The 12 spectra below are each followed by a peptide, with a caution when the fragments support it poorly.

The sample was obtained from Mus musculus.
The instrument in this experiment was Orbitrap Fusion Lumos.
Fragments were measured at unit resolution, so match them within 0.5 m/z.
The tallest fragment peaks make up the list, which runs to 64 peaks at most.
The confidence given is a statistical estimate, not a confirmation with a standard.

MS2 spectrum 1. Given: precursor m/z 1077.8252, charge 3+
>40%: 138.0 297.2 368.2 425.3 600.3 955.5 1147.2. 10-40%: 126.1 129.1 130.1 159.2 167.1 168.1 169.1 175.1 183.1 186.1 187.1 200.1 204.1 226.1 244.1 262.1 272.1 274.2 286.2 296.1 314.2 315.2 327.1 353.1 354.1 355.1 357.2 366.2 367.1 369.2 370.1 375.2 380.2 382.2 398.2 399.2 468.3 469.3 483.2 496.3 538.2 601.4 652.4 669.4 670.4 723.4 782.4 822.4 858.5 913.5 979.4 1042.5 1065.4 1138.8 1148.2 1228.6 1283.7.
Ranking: unidentified

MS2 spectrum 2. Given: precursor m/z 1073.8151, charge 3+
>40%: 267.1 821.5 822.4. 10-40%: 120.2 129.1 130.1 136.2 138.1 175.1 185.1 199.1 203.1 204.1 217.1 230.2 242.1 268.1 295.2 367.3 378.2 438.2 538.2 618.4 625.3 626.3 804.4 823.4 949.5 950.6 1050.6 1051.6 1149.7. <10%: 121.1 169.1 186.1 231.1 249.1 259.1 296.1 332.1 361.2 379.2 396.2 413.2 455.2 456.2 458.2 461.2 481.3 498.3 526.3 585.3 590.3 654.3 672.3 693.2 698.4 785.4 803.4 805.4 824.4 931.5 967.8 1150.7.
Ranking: unknown

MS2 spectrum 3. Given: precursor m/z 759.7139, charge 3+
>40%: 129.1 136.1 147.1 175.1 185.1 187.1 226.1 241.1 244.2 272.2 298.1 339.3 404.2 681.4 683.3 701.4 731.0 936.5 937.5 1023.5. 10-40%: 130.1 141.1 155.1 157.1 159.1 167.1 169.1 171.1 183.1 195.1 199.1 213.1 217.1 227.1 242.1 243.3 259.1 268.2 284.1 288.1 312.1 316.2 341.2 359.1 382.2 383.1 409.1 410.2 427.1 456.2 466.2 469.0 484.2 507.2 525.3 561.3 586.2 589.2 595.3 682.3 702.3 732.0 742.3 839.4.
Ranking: unassigned

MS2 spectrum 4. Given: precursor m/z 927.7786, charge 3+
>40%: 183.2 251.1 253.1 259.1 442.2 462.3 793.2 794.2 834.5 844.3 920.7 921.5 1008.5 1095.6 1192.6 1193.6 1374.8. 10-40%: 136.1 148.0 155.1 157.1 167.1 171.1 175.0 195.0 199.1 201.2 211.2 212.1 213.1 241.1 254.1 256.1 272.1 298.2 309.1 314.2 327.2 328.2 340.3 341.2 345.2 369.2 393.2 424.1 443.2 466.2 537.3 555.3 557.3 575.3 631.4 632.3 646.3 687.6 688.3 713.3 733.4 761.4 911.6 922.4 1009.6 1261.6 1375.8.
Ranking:
1. SSDPTQDLPGTPLLS[Phospho]PSSSTSALSVTR	90%
Annotation: 462.3 y4, 575.3 y5, 646.3 y6, 733.4 y7, 834.5 y8, 921.5 y9, 1008.5 y10, 1095.6 y11, 1192.6 y12, 844.3 b8, 557.3 y5-H2O, 1261.6 y13-H3PO4, 631.4 y13-H3PO4++, 688.3 y14-H3PO4++, 272.1 b3-H2O, 369.2 b4-H2O, 713.3 b7-H2O, 157.1 b2-H2O or y1-H2O, 175.0 b2 or y1, 793.2 y15++ or y16-H3PO4++, 920.7 y19-H3PO4++ or y18++, 922.4 y9 13C, 1009.6 y10 13C, 1193.6 y12 13C

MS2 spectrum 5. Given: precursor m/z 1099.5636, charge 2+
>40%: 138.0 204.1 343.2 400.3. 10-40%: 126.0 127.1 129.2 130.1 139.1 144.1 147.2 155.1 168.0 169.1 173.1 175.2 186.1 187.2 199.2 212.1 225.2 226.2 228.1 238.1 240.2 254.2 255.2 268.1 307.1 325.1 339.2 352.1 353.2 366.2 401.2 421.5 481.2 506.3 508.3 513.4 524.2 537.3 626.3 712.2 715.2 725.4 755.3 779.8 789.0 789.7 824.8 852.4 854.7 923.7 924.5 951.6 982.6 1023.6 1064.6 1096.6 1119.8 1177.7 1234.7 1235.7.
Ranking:
1. GQS[Phospho]PTAPGPTKDQGAVLLGPVK	98%
Annotation: 147.2 y1, 343.2 y3, 400.3 y4, 513.4 y5, 626.3 y6, 725.4 y7, 1096.6 y11, 712.2 y14++, 789.0 y16++, 824.8 y17++, 923.7 y19++, 186.1 b2, 353.2 b3, 129.2 y1-H2O, 168.0 b2-H2O, 169.1 b2-NH3, 255.2 b3-H3PO4, 352.1 b4-H3PO4, 524.2 b6-H3PO4, 325.1 a3, 401.2 y4 13C

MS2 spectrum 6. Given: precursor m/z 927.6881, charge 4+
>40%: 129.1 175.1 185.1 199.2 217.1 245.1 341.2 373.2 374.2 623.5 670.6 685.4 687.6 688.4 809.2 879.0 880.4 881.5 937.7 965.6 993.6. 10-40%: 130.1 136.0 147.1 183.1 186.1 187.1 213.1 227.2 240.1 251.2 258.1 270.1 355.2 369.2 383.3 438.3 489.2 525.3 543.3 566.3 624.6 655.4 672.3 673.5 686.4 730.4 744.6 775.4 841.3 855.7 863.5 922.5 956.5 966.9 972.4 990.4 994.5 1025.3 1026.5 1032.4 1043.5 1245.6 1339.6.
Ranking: no reliable match

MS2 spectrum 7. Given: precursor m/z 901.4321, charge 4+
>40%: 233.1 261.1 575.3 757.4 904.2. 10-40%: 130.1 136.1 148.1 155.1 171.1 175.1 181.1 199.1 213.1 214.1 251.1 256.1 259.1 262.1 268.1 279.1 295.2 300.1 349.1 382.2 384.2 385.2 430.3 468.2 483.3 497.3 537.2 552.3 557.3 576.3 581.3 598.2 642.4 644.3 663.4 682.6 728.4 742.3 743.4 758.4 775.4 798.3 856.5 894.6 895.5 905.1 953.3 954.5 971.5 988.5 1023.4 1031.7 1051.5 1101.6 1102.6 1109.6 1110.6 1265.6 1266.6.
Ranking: no peptide assigned

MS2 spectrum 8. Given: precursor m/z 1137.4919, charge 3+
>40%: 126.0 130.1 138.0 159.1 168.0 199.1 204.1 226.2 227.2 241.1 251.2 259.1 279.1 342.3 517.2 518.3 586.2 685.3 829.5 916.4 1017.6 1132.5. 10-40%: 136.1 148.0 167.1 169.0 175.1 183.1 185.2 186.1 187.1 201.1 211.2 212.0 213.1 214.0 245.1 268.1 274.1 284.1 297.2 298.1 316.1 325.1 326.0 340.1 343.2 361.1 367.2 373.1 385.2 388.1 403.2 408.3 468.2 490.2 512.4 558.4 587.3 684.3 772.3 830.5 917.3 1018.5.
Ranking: no peptide assigned

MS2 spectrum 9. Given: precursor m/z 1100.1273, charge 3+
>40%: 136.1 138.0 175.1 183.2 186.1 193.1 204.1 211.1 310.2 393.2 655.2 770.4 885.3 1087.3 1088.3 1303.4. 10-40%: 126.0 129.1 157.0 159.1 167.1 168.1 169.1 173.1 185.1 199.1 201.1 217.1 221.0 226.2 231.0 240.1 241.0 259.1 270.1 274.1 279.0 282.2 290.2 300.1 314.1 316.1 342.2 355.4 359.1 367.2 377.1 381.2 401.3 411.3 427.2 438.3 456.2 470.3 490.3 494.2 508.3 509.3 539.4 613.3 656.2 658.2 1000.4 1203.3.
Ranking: not identified

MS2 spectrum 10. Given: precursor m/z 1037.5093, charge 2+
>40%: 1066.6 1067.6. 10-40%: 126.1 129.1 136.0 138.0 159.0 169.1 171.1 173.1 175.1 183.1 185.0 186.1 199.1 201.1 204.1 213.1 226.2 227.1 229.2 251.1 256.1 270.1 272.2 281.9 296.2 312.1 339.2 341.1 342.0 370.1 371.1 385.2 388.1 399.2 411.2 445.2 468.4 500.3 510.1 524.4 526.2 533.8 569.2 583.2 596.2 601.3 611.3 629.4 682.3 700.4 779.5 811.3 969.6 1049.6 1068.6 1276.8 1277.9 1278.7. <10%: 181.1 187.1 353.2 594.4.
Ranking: unassigned

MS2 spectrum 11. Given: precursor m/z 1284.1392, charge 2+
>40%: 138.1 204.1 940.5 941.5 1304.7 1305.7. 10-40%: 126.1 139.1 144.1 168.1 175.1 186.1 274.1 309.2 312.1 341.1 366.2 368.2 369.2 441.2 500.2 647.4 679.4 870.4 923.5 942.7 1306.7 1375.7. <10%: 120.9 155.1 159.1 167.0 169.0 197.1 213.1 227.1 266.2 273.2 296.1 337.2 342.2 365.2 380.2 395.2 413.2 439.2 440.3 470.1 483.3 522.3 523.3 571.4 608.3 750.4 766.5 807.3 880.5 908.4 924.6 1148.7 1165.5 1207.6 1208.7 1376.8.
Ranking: not identified

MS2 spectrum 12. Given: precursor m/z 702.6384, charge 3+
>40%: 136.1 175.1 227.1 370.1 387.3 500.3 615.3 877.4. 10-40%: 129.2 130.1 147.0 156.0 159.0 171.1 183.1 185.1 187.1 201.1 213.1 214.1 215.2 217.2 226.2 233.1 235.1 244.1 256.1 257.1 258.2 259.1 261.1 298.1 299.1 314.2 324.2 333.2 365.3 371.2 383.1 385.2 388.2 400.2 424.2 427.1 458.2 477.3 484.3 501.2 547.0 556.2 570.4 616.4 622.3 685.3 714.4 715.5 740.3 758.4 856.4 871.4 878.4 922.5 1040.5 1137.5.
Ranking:
1. S[Phospho]DLSEEDLPYYVDLPDR	75%
2. SDLS[Phospho]EEDLPYYVDLPDR	20%
Annotation (first sequence): 175.1 y1, 387.3 y3, 500.3 y4, 714.4 y6, 877.4 y7, 1040.5 y8, 1137.5 y9, 370.1 y3-NH3, 185.1 b2-H3PO4, 298.1 b3-H3PO4, 385.2 b4-H3PO4, 758.4 b7-H3PO4, 871.4 b8-H3PO4, 615.3 y5 or b10++, 136.1 Imm-Y, 501.2 y4 13C, 715.5 y6 13C, 878.4 y7 13C